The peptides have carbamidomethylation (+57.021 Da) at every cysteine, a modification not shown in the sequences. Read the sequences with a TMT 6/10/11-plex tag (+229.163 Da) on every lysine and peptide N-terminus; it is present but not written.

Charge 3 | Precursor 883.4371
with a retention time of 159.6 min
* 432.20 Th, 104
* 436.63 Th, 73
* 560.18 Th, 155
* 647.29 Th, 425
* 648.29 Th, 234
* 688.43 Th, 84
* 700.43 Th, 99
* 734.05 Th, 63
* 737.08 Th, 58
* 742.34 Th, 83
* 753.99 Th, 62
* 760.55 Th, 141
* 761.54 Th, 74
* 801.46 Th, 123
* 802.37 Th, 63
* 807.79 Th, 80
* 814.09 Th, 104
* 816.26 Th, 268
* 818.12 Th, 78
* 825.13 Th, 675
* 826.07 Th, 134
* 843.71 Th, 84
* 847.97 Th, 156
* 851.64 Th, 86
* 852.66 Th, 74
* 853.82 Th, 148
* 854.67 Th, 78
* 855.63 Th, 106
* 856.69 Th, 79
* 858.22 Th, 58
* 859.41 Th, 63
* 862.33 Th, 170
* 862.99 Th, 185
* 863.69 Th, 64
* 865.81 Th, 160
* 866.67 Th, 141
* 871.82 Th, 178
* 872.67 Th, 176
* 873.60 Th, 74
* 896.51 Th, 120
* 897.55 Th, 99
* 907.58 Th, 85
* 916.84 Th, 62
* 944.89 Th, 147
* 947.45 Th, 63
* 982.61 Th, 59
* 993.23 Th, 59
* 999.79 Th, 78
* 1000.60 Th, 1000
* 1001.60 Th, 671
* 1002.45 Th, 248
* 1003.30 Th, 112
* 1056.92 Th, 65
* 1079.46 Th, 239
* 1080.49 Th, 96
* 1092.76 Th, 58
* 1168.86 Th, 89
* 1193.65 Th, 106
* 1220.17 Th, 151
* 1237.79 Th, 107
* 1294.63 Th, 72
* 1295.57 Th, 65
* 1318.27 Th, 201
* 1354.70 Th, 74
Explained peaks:
* 432.20 = y3
* 560.18 = y4
* 647.29 = y5
* 648.29 = y5 iso1
* 688.43 = b4
* 742.34 = y6-H2O
* 760.55 = y6
* 761.54 = y6 iso1
* 801.46 = b5
* 802.37 = b5 iso1
* 814.09 = b14^2+
* 825.13 = y15^2+
* 871.82 = b15^2+
* 907.58 = y7
* 944.89 = b16^2+
* 982.61 = b7-H2O
* 1000.60 = b7
* 1079.46 = y9
* 1080.49 = y9 iso1
* 1193.65 = y10
* 1237.79 = b21^2+
* 1294.63 = y11
* 1295.57 = y11 iso1
* 1354.70 = b11
Best match: LTEDLAQPADATNGDFLSQQER - high
Cleavages seen: 13 of 21; From protein: TBC1 domain family member 2A (Tbc1d2, B1AVH7); Species: Mus musculus; Observed mass: 2647.289 Da; Order not shown by the fragments: L1-D4, A6-Q7, P8-A11, Q20-E21

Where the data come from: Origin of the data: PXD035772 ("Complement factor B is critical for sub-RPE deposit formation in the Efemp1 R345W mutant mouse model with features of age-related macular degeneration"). Organism of origin: Mus musculus. For digestion, trypsin was used. Acquisition details: instrument Orbitrap Fusion Lumos, fragmentation CID. MS2 resolution: low (0.5 m/z tolerance).